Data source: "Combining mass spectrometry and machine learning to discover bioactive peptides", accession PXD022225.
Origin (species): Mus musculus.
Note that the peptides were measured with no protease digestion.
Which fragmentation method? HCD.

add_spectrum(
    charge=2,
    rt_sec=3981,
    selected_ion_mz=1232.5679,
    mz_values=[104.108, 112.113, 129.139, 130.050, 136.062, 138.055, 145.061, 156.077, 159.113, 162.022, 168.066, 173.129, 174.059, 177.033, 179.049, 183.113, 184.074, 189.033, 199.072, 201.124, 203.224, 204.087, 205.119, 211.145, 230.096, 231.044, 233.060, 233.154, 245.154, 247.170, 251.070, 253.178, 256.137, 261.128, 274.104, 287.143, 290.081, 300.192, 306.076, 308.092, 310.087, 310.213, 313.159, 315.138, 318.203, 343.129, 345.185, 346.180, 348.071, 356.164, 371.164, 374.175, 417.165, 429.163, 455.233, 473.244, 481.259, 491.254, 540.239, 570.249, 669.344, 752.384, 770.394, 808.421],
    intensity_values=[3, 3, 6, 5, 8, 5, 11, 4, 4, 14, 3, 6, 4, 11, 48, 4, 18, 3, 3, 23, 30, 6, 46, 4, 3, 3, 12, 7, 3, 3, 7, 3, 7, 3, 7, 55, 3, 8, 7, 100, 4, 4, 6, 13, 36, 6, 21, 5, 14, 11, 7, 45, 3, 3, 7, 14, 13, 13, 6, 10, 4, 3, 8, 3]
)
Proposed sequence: PLVTEETPPPPGEAGSEEDDEVVA - 60%; alternatively something unlisted - 40%
Explained peaks: 211.15 b2 +PL, 310.21 b3 +V, 669.34 b6 +TEE, 770.39 b7 +T, 752.38 b7-H2O